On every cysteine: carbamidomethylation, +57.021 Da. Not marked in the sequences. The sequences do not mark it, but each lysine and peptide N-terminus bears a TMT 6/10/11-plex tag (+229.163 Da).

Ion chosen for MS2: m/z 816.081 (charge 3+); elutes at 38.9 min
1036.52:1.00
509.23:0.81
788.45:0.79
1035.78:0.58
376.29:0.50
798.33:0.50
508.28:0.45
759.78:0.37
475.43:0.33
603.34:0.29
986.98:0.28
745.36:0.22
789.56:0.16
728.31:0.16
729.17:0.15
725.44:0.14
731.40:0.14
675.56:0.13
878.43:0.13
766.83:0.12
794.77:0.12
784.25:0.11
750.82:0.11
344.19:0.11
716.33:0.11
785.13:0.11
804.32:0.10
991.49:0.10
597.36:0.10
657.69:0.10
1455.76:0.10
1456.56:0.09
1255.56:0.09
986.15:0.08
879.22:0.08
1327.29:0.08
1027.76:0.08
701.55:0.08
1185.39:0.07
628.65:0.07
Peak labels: 376.29: y1 +K | 475.43: y2 +V | 603.34: y3 +Q | 731.40: y4 +Q | 878.43: y5 +M[Oxidation] | 991.49: y6 +L | 344.19: b1 +N | 597.36: b4 +PGV | 1255.56: b11 | 628.65: b11++ | 1455.76: b13 +AE | 728.31: b13++ | 1035.78: b18++ | 745.36: y11-NH3++ or y11-H2O++ | 1456.56: b13 iso1
Possible peptides:
#1 NPGVGNGDDEAAELM[Oxidation]QQVK - firm, 99%
Mods: oxidation on M15
Monoisotopic mass: 2445.2211 Da
Explained intensity: 33%
Bond coverage: 9 of 18
Observed mass: 2445.221 Da

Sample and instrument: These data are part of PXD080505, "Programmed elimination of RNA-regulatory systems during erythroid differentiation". The study covers Homo sapiens and Mus musculus. Sample conditions: material: sorted blood reticulocytes; method: TMT multiplexed, SPS-MS3 with FAIMS; fraction: BPRP fraction 06. Proteins were subjected to digestion with trypsin. Fragmentation = CID. Low-resolution MS/MS; allow 0.5 m/z on fragment masses.